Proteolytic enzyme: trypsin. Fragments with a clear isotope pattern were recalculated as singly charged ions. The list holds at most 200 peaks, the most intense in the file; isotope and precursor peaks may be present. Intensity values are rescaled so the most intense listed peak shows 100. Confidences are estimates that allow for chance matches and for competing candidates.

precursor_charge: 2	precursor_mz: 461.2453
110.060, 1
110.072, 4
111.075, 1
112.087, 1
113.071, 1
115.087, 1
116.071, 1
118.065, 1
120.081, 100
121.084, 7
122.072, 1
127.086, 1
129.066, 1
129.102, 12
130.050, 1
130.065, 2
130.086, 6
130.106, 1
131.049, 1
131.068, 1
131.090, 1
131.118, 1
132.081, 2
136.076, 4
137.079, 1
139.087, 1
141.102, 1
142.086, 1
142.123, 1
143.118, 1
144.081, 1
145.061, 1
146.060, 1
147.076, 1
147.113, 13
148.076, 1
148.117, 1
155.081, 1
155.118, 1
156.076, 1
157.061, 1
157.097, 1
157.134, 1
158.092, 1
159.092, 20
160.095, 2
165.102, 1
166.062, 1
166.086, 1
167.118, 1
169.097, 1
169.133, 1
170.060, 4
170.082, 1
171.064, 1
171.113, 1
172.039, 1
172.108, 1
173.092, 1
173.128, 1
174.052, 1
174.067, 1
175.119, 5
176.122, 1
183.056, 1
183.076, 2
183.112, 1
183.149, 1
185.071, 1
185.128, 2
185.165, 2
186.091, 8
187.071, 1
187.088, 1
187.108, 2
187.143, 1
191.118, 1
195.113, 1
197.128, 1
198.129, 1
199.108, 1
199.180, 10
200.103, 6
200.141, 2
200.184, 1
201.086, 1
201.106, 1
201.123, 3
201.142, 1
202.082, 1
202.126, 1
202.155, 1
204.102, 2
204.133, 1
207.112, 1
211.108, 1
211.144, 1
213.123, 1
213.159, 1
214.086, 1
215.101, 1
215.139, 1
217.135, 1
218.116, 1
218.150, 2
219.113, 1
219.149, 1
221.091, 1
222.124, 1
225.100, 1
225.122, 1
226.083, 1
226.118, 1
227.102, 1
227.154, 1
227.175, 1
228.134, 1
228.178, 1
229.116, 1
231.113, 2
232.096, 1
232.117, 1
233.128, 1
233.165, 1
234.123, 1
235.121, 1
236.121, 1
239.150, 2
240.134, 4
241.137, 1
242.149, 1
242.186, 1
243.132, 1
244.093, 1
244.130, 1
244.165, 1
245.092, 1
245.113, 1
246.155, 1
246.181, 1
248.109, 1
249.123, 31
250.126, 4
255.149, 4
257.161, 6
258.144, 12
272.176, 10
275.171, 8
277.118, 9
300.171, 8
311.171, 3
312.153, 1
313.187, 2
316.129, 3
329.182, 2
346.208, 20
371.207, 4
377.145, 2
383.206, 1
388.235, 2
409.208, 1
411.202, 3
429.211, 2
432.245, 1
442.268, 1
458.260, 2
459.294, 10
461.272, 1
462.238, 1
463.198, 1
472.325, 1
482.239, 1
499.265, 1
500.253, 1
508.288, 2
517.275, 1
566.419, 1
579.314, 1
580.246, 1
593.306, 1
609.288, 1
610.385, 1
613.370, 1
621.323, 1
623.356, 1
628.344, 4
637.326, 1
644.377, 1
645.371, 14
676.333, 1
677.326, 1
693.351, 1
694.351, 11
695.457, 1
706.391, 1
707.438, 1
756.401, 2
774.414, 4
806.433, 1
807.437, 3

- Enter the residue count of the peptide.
  The peptide is 7 residues long.

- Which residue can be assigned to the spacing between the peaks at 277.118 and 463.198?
  The gap is 186.080, which matches tryptophan (W), residue mass 186.079.

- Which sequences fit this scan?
  FEWLAQK
Confidence: firm, 99%

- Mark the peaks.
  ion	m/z
immonium F	120.081
immonium F isotope	121.084
y1-H2O	129.102
y1-NH3	130.086
y1	147.113
y1 isotope	148.117
internal LA-CO	157.134
immonium W	159.092
immonium W isotope	160.095
internal AQ-CO	172.108
internal LA	185.128
internal AQ	200.103
a2	249.123
a2 isotope	250.126
y2-H2O	257.161
y2-NH3	258.144
internal WL-CO	272.176
y2	275.171
b2	277.118
internal WL	300.171
internal LAQ	313.187
internal EW	316.129
y3-NH3	329.182
y3	346.208
internal WLA	371.207
internal EWL-H2O	411.202
internal EWL	429.211
y4-NH3	442.268
y4	459.294
b3	463.198
internal WLAQ	499.265
internal EWLA	500.253
y5-NH3	628.344
y5	645.371
y6-H2O	756.401
y6	774.414

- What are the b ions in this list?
  b2 and b3.